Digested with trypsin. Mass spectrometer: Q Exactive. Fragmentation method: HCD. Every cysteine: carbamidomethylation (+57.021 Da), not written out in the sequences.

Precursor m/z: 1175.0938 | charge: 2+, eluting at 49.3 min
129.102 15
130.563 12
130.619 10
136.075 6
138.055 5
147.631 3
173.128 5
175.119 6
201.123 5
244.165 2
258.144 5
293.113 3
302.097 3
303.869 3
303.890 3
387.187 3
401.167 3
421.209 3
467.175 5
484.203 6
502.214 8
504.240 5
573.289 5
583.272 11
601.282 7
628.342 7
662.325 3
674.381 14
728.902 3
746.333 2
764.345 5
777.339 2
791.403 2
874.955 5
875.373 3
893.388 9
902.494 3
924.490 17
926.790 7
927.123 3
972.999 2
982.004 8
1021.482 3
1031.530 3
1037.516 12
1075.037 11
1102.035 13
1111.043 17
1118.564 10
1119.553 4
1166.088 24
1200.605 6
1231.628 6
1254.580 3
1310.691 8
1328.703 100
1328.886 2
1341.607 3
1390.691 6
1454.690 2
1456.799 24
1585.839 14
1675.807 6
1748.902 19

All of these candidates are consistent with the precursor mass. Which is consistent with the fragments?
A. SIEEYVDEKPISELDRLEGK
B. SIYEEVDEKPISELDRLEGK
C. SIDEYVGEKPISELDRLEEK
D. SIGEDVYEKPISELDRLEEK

It's D: SIGEDVYEKPISELDRLEEK. Matched b and y ions: 4 for A, 4 for B, 18 for C and 26 for D.

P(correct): 0.99
Identified fragments:
y5 674.381
y7 +LD 902.494
y8 +E 1031.530
y9 +S 1118.564
y11 +PI 1328.703
y12 +K 1456.799
y12^2+ 728.902
y13 +E 1585.839
y14 +Y 1748.902
y14^2+ 874.955
y15^2+ +V 924.490
y16^2+ +D 982.004
y18^2+ +GE 1075.037
b2 +SI 201.123
b3 +G 258.144
b4 +E 387.187
b5 +D 502.214
b6 +V 601.282
b7 +Y 764.345
b8 +E 893.388
b9 +K 1021.482
b11 +PI 1231.628
b15 1675.807
b17^2+ +RL 972.999
b18^2+ +E 1037.516
b19^2+ +E 1102.035
y1-H2O 129.102
y11-H2O 1310.691
b5-H2O 484.203
b6-H2O 583.272
b7-H2O 746.333
b8-H2O 875.373
a2 173.128
a6 573.289
p-H2O^2+ 1166.088
internal YE 293.113
internal GED 302.097
internal GEDV 401.167
internal YEK 421.209
imm Y 136.075